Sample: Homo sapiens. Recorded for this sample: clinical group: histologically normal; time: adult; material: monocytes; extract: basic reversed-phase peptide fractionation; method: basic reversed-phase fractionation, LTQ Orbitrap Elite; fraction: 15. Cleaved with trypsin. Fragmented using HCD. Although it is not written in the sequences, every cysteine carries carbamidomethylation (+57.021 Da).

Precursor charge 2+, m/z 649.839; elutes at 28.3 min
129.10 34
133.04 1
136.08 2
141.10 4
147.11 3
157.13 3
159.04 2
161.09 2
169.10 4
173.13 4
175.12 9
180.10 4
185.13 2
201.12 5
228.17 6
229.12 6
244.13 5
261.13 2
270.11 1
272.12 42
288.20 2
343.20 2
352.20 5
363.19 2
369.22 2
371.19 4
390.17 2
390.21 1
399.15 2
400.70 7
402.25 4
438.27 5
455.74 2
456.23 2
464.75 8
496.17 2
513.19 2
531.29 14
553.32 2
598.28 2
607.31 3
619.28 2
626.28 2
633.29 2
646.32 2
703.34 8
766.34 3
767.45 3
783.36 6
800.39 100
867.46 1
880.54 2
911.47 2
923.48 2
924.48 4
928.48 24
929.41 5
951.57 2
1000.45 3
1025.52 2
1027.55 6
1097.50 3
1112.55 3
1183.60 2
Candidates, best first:
- [Carbamyl]-DLVKPGDENLR (99%)
Mods: carbamylation on the N-terminus; Elemental formula: C54H91N17O20; Calculated monoisotopic mass: 1297.6626 Da; Matched intensity: 65%; Stretches of unproven order: none
Fragment ions:
129.10 34 unknown
133.04 1 unknown
136.08 2 unknown
141.10 4 unknown
147.11 3 unknown
157.13 3 unknown
159.04 2 b1
161.09 2 unknown
169.10 4 unknown
173.13 4 unknown
175.12 9 y1
180.10 4 unknown
185.13 2 unknown
201.12 5 unknown
228.17 6 internal VK
229.12 6 unknown
244.13 5 a2
261.13 2 unknown
270.11 1 internal PGD
272.12 42 b2
288.20 2 y2
343.20 2 a3
352.20 5 unknown
363.19 2 unknown
369.22 2 unknown
371.19 4 b3
390.17 2 unknown
390.21 1 unknown
399.15 2 internal PGDE
400.70 7 y7(2+)
402.25 4 y3
438.27 5 unknown
455.74 2 y8-H2O(2+)
456.23 2 y8-NH3(2+)
464.75 8 y8(2+)
496.17 2 unknown
513.19 2 internal PGDEN
531.29 14 y4
553.32 2 unknown
598.28 2 unknown
607.31 3 unknown
619.28 2 unknown
626.28 2 internal PGDENL
633.29 2 unknown
646.32 2 y5
703.34 8 y6
766.34 3 unknown
767.45 3 unknown
783.36 6 y7-NH3
800.39 100 y7
867.46 1 unknown
880.54 2 unknown
911.47 2 unknown
923.48 2 unknown
924.48 4 unknown
928.48 24 y8
929.41 5 unknown
951.57 2 unknown
1000.45 3 unknown
1025.52 2 unknown
1027.55 6 y9
1097.50 3 unknown
1112.55 3 unknown
1183.60 2 unknown